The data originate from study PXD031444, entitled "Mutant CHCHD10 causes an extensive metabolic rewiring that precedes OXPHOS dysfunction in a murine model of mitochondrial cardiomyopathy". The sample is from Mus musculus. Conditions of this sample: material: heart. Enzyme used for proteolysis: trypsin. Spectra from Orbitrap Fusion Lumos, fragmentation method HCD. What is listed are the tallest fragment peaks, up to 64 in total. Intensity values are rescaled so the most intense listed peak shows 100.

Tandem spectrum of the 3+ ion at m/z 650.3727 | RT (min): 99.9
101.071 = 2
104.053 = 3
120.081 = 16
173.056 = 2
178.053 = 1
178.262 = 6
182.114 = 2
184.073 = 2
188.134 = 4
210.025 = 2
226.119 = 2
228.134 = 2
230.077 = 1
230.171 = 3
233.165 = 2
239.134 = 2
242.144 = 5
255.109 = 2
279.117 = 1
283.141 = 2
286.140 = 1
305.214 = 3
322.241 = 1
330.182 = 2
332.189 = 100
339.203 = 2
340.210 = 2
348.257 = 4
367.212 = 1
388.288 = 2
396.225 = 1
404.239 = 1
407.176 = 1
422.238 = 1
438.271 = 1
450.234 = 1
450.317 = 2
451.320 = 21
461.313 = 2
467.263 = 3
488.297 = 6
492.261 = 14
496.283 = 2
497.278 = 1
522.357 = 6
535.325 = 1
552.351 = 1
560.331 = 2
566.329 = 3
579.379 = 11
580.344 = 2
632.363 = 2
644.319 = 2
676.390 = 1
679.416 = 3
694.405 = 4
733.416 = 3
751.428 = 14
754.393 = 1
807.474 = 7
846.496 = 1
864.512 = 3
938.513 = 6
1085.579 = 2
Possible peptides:
* LAGPQLVQMFIGDGAK(+304.21) | 90%
Mods: a TMTpro tag on K16; Mass error: +9.5 ppm; Intensity explained: 41%; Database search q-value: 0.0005; Source protein: 26S proteasome regulatory subunit 6A (Psmc3, O88685); Protein's organism: Mus musculus; Neutral mass: 1948.096 Da; Stretches of unproven order: L1-P4
Assignments:
- y1+, 451.320
- y2+, 522.357
- y3+, 579.379
- y4+, 694.405
- y5+, 751.428
- y6+, 864.512
- b4+, 339.203
- b5+, 467.263
- b6+, 580.344
- b7+, 679.416
- b8+, 807.474
- b9+, 938.513
- b10+, 1085.579
- y4-H2O+, 676.390
- y5-H2O+, 733.416
- y5-H2O++, 367.212
- y6-H2O+, 846.496
- b5-NH3+, 450.234
- a6+, 552.351
- AGP internal, 226.119
- GDG internal, 230.077
- GPQ internal, 283.141
- IGD internal, 286.140
- GPQL internal, 396.225
- QMF internal, 407.176
- PQLV internal, 438.271
- PQLVQ internal, 566.329
- Q immonium, 101.071
- M immonium, 104.053
- F immonium, 120.081
- intact tag, 305.214